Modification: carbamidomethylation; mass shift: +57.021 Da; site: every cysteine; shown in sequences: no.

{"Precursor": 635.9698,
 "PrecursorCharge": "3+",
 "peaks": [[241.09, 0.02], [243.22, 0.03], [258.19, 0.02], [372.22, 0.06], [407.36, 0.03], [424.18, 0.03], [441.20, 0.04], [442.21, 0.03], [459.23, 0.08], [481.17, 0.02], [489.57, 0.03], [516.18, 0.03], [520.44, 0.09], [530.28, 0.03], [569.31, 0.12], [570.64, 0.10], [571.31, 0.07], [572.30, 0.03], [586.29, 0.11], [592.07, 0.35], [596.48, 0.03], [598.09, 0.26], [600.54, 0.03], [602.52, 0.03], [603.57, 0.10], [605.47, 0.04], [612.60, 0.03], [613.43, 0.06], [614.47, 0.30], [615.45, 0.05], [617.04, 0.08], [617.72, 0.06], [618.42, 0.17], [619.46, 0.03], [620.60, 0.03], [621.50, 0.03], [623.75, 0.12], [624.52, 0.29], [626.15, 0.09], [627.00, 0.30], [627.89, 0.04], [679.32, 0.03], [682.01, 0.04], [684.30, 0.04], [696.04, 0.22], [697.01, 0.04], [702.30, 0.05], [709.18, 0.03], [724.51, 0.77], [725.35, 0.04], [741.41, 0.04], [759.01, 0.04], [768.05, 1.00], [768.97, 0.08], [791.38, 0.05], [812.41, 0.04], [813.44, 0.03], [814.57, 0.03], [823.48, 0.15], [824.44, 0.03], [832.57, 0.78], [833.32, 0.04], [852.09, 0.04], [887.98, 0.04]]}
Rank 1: GGQESGYSTPEGQQQKPK (firm)
PTMs: none | Precursor error: +0.6 ppm | Bond coverage: 8 of 17 | Stretches of unproven order: E4-S5, P10-K18
What each peak is:
243.22,b3
459.23,b5
516.18,b6
520.44,y9²⁺
570.64,y10²⁺
598.09,y16³⁺
614.47,y11²⁺
617.04,y17³⁺
679.32,b7
696.04,y12²⁺
724.51,y13²⁺
768.05,y14²⁺ or b15²⁺
832.57,y15²⁺

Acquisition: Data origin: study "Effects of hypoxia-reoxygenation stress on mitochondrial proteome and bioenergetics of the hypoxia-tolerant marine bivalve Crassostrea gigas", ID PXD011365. The sample material stems from Magallana gigas. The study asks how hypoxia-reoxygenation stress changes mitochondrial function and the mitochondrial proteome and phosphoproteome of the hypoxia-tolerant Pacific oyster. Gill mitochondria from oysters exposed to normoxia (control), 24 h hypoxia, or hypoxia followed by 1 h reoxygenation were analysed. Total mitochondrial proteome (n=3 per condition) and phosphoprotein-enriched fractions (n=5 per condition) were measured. Experimental condition: material: gill mitochondria; extract: phosphoprotein-enriched mitochondrial proteins. Proteins were proteolysed with trypsin. Fragment tolerance: 0.5 m/z.